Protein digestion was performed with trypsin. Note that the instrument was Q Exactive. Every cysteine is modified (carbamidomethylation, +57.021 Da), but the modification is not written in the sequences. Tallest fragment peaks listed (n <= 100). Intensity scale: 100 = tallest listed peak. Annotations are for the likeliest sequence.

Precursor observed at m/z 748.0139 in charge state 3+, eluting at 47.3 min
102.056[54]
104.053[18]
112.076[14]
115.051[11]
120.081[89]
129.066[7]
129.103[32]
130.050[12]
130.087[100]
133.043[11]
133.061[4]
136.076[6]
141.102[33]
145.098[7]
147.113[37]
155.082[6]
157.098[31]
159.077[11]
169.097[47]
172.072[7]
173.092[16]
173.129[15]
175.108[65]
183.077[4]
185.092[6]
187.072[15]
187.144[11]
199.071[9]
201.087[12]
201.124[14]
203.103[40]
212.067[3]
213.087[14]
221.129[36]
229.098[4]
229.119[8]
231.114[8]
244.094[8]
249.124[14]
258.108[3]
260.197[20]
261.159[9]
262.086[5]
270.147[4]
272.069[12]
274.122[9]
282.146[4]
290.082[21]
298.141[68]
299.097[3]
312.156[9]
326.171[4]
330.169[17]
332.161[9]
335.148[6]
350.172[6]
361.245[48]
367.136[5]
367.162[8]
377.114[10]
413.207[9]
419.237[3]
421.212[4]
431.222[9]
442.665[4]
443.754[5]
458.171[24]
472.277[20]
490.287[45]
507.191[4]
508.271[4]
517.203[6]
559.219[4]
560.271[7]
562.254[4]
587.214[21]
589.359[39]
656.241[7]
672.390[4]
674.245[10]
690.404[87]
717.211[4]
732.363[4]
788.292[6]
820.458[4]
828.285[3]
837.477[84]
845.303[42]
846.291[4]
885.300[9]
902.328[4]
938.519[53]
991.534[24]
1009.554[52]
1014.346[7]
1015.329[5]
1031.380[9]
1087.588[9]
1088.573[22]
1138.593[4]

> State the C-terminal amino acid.
Residue: lysine (K).

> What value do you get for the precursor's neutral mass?
Result 2241.020 Da; calc: (m/z − 1.00728) × 3.

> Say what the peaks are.
147.113 y1, 260.197 y2, 361.245 y3, 490.287 y4, 589.359 y5, 690.404 y6, 837.477 y7, 419.237 y7 2+, 938.519 y8, 1009.554 y9, 1138.593 y10, 203.103 b2, 129.103 y1-H2O, 130.087 y1-NH3, 472.277 y4-H2O, 672.390 y6-H2O, 185.092 b2-H2O, 282.146 b3-H2O, 175.108 a2, 115.051 internal GG, 141.102 internal PA-CO, 145.098 internal AT-CO, 155.082 internal AT-H2O, 159.077 internal GE-CO, 169.097 internal PA, 172.072 internal NG, 173.092 internal AT, 173.129 internal TV-CO, 183.077 internal AE-H2O, 187.072 internal GE, 201.087 internal AE, 201.124 internal TV, 221.129 internal TF-CO, 229.119 internal VE, 231.114 internal TF-H2O, 244.094 internal GGE, 249.124 internal TF, 258.108 internal GEA, 262.086 internal EC-CO, 270.147 internal TPA, 272.069 internal EC-H2O, 290.082 internal EC, 298.141 internal PAE, 312.156 internal TVE-H2O, 330.169 internal TVE, 332.161 internal TFT-H2O, 350.172 internal TFT, 377.114 internal CES, 421.212 internal ATFT, 458.171 internal PAEC, 587.214 internal PAECE, 674.245 internal PAECES, 102.056 imm E, 120.081 imm F, 133.043 imm C(cam)

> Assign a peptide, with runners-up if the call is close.
TTPAECESNGGEATFTVETLK - 0.99

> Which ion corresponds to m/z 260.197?
m/z 260.197: y2, the last 2 residues (LK), charge 1+.